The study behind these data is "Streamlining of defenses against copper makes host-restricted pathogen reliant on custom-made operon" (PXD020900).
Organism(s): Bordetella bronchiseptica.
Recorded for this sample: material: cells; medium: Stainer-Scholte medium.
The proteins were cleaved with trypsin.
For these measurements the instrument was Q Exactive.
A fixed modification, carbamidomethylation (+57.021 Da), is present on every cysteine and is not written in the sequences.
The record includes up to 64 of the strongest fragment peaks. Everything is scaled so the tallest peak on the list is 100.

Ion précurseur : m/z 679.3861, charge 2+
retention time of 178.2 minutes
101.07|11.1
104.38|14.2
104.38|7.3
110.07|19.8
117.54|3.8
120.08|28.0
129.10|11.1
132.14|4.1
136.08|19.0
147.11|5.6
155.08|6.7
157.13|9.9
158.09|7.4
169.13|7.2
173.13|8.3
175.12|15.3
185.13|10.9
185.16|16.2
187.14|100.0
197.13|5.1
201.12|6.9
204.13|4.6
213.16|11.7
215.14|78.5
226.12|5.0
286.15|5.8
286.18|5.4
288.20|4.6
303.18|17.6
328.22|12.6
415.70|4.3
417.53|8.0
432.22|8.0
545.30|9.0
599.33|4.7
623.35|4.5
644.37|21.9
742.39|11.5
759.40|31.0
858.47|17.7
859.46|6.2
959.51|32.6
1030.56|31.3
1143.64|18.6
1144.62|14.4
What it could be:
* TLLATVDVIEQR | 99%
PTMs: none; Elemental formula: C59H104N16O20; Theoretical neutral mass: 1356.7613 Da; Protein's organism: Bordetella bronchiseptica
Fragment matches:
101.07|11.1 (immonium Q)
104.38|14.2 (?)
104.38|7.3 (?)
110.07|19.8 (?)
117.54|3.8 (?)
120.08|28.0 (?)
129.10|11.1 (?)
132.14|4.1 (?)
136.08|19.0 (?)
147.11|5.6 (?)
155.08|6.7 (?)
157.13|9.9 (int. LA-CO)
158.09|7.4 (y(1)-NH3)
169.13|7.2 (?)
173.13|8.3 (int. TV-CO)
175.12|15.3 (y(1))
185.13|10.9 (int. LA)
185.16|16.2 (int. VI-CO)
187.14|100.0 (a(2))
197.13|5.1 (b(2)-H2O)
201.12|6.9 (int. TV)
204.13|4.6 (?)
213.16|11.7 (int. VI)
215.14|78.5 (b(2))
226.12|5.0 (?)
286.15|5.8 (y(2)-NH3)
286.18|5.4 (int. LAT)
288.20|4.6 (?)
303.18|17.6 (y(2))
328.22|12.6 (b(3))
415.70|4.3 (?)
417.53|8.0 (?)
432.22|8.0 (y(3))
545.30|9.0 (y(4))
599.33|4.7 (?)
623.35|4.5 (?)
644.37|21.9 (y(5))
742.39|11.5 (?)
759.40|31.0 (y(6))
858.47|17.7 (y(7))
859.46|6.2 (?)
959.51|32.6 (y(8))
1030.56|31.3 (y(9))
1143.64|18.6 (y(10))
1144.62|14.4 (?)